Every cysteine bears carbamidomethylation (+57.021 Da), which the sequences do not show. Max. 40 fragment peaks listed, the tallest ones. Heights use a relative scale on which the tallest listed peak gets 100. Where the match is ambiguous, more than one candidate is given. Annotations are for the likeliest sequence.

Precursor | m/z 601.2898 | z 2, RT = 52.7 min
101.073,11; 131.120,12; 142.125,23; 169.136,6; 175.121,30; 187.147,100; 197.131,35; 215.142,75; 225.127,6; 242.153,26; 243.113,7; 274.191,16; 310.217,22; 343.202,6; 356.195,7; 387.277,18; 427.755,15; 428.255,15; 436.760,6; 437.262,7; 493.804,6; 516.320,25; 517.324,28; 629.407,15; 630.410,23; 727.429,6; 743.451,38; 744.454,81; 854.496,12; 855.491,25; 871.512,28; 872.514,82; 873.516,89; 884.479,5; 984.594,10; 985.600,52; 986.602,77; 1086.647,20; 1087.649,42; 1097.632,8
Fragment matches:
101.073  a1+
175.121  y1+
243.113  b2+
Proposed sequence: QNPWSWPMR (0.90)
Precursor error: +12.6 ppm
Intensity explained: 4%
Cleavages seen: 2 of 8
Taxon: Carnobacterium divergens
Order not fixed by the main ion series: Q1-N2, P3-M8

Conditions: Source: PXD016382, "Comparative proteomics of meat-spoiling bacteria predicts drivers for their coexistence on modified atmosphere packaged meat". Recorded for this sample: material: bacterial cells; medium: meat simulation medium; time: exponential growth phase. The sample was digested using trypsin. Spectra were recorded on Q Exactive HF-X using HCD fragmentation.